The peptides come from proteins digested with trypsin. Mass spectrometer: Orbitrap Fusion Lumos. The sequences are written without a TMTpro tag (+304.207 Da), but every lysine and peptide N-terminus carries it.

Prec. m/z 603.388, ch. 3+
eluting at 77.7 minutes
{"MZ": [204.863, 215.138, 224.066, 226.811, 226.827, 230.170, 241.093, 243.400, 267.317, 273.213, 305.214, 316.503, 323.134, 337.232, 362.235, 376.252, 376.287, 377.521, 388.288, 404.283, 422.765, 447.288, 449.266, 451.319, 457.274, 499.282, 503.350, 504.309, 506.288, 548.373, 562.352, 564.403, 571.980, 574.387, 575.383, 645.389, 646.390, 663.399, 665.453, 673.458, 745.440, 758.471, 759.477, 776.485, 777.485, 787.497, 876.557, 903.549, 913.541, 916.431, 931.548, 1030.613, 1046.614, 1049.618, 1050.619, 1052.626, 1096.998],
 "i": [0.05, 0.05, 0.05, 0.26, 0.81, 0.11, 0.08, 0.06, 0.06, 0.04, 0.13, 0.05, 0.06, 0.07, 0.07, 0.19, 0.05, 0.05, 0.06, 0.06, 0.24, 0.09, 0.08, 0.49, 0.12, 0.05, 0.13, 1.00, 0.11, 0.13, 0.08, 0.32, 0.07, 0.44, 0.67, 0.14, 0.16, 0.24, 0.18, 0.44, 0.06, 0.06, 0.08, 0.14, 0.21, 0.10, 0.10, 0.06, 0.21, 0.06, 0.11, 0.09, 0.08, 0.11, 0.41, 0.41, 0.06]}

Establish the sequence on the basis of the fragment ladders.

The uncharged mass of the precursor at m/z 603.388 (3+) is 1807.142 Da.

In the y series, reading runs from the C-terminus and begins at water plus a proton (19.018):
y1 451.319: +432.301 = K(+304.21)
y2 564.403: +113.084 = L/I
y3 665.453: +101.050 = T
From the last y ion up to MH+: 1142.70 = a gap (residues unknown)

The b series goes from the N-terminus, and its starting value is a proton (1.007):
b1 404.283: +403.276 = V with the terminal +304.21
b2 503.350: +99.067 = V
b3 574.387: +71.037 = A
b4 673.458: +99.071 = V
b5 787.497: +114.039 = N
b7 931.548: +144.051 = tentatively G + S, order unknown
b8 1030.613: +99.065 = V

Between the cleavages of b 1030.613 and y 665.453, by the precursor mass: 113.09 = L/I

Together the steps give VVAVN(144.051 Da)VLTLK, with each open stretch written as its mass. I and L are not distinguished.

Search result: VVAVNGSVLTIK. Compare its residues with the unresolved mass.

- GS: calculated 144.053, observed 144.051
Whole peptide: calculated 1807.143 Da, measured 1807.142.

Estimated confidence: 0.99
Annotated peaks: tag ion at 305.214 | a1+ at 376.287 | b1+ at 404.283 | y1+ at 451.319 | b2+ at 503.350 | y2+ at 564.403 | b3+ at 574.387 | y3+ at 665.453 | b4+ at 673.458 | b5+ at 787.497 | b7-H2O+ at 913.541 | b7+ at 931.548 | b8+ at 1030.613